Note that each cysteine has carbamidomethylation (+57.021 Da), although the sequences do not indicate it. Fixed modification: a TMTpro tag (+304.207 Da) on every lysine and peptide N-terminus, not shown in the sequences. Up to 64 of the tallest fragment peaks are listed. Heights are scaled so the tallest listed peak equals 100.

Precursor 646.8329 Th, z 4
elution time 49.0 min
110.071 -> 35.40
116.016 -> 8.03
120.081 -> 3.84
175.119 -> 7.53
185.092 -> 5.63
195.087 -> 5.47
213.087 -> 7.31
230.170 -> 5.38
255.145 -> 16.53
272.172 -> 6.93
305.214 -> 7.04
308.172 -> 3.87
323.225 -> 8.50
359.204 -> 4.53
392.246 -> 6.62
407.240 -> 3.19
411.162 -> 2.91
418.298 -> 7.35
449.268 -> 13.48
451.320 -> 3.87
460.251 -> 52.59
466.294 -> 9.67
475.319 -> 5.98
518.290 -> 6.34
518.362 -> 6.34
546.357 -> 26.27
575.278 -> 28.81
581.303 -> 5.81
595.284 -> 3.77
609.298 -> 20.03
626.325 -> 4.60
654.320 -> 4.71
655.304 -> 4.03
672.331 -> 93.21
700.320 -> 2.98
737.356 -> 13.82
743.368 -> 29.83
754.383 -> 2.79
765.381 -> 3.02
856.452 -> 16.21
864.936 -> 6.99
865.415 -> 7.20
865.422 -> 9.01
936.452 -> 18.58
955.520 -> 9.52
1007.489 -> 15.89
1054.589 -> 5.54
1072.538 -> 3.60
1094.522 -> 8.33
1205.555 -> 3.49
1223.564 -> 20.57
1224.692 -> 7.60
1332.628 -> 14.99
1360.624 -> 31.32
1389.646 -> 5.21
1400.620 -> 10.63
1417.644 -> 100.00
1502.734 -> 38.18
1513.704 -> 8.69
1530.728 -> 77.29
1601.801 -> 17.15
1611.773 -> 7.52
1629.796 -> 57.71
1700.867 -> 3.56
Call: SGCQQAASEHGLVVIAPDTSPR (confident, 99%)
Precursor error: -0.4 ppm
Matched intensity: 88%
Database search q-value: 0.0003
Source protein: S-formylglutathione hydrolase (Esd, B0BNE5)
Order not shown by the fragments: none
Identified fragments: {"b11+": 1417.644, "y6+": 672.331, "b12+": 1530.728, "b13+": 1629.796, "y4+": 460.251, "a12+": 1502.734, "H immonium": 110.071, "b10+": 1360.624, "y7+": 743.368, "y5+": 575.278, "b9+": 1223.564, "b3+": 609.298, "b6+": 936.452, "a13+": 1601.801, "y2-NH3+": 255.145, "y8+": 856.452, "b7+": 1007.489, "a10+": 1332.628, "b4+": 737.356, "b2+": 449.268, "b11-NH3+": 1400.620, "y9+": 955.520, "b12-NH3+": 1513.704, "b8+": 1094.522, "y12+": 1224.692, "y1+": 175.119, "b13-H2O+": 1611.773, "int(PD)": 213.087, "b5+": 865.415, "intact tag": 305.214, "b14++": 864.936, "y2+": 272.172, "b1+": 392.246, "a3+": 581.303, "int(SP)": 185.092, "y10+": 1054.589, "int(HG)": 195.087, "a11+": 1389.646, "y6-H2O+": 654.320, "y3+": 359.204, "y6-NH3+": 655.304, "int(HGL)": 308.172, "b9-H2O+": 1205.555, "int(HGLV)": 407.240, "b11-H2O++": 700.320, "int(SEHG)": 411.162}

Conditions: The biological source of the sample is Rattus norvegicus. The sample: material: hippocampus; time: young adult (8 weeks old at start); tmt mix: ethanol gavage and water gavage rats; fraction: 18. The digestion used trypsin. Note that the instrument was Q Exactive HF.